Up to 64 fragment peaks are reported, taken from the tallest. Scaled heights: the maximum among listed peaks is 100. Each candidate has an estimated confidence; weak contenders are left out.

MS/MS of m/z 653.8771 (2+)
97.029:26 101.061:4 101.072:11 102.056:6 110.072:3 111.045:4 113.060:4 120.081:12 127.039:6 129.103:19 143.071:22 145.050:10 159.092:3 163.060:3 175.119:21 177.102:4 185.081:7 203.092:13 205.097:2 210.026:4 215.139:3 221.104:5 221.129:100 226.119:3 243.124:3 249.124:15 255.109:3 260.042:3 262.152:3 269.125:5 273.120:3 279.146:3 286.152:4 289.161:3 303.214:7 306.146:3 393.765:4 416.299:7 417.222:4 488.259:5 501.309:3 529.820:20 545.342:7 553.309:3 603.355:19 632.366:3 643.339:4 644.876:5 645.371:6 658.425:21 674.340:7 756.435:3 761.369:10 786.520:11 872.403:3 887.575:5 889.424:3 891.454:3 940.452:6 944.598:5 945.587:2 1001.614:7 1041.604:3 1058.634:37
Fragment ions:
175.119,y1
303.214,y2
416.299,y3
545.342,y4
658.425,y5
786.520,y6
393.765,y6^2
887.575,y7
944.598,y8
1001.614,y9
501.309,y9^2
1058.634,y10
529.820,y10^2
603.355,y11^2
249.124,b2
306.146,b3
891.454,b9
1041.604,y10-NH3
221.129,a2
644.876,precursor-H2O^2
645.371,precursor-NH3^2
177.102,int FG-CO
205.097,int FG
273.120,int GGGT
102.056,E immonium
120.081,F immonium
Top hit: TFGGGTKLEIKR (99%)
Theoretical neutral mass: 1305.7405 Da
Mass error: -0.6 ppm
Share of listed intensity explained: 59%
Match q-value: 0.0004
Residues the ladder does not order: none
Probably mixed in: ERPVATGNDEQSWAQNR (3+, m/z 653.31): b2 286.152, y2 289.161, y3 417.222, y4 488.259, b5 553.309, y5 674.340, y6 761.369, y7 889.424, b9 940.452

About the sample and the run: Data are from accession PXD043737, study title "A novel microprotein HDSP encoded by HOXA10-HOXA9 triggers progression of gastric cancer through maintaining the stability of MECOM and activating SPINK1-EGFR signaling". The sample comes from Homo sapiens. Digestion: trypsin. Fragmentation: HCD; instrument: Q Exactive HF.